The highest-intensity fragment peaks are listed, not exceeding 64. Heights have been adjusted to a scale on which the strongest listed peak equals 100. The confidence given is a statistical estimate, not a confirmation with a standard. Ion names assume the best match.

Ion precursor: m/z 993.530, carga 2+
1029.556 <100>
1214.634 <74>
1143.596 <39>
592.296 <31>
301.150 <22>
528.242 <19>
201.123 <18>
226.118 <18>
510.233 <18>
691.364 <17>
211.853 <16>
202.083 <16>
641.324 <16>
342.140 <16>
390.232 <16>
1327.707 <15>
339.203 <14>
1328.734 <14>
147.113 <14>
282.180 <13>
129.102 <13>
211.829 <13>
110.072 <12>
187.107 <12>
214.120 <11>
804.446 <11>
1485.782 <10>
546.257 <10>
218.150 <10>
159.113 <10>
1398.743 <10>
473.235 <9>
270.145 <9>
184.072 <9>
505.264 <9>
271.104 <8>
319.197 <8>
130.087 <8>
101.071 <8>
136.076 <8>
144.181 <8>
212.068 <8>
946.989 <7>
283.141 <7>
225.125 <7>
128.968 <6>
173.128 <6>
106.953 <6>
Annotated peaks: 147.113 = y(1) +K, 218.150 = y(2) +A, 319.197 = y(3) +T, 390.232 = y(4) +A, 505.264 = y(5) +D, 592.296 = y(6) +S, 691.364 = y(7) +V, 804.446 = y(8) +L, 1029.556 = y(10) +PQ, 1143.596 = y(11) +N, 1214.634 = y(12) +A, 1327.707 = y(13) +I, 1398.743 = y(14) +A, 1485.782 = y(15) +S, 201.123 = b(2) +IS, 129.102 = y(1)-H2O, 130.087 = y(1)-NH3, 282.180 = b(3)-H2O, 641.324 = b(7)-H2O, 173.128 = a(2), 159.113 = int. SV-CO, 184.072 = int. NS-H2O, 187.107 = int. SV, 202.083 = int. NS, 214.120 = int. VN, 226.118 = int. PQ, 283.141 = int. ANP, 301.150 = int. SVN, 339.203 = int. PQL, 101.071 = immonium Q
Best hit: ISVNSSAIANPQLVSDATAK (confidence 99%)
Elemental formula: C84H144N24O31; Intensity explained: 74%; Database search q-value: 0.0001; From protein: Imidazole glycerol phosphate synthase subunit HisF (hisF, Q0K693); Neutral mass: 1985.045 Da

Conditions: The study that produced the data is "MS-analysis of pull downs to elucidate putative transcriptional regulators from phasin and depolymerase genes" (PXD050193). The sample material stems from Cupriavidus necator H16. The proteins underwent trypsin digestion. Measured on Q Exactive HF. Fragment m/z values are singly charged equivalents where a charge could be assigned, and as recorded otherwise.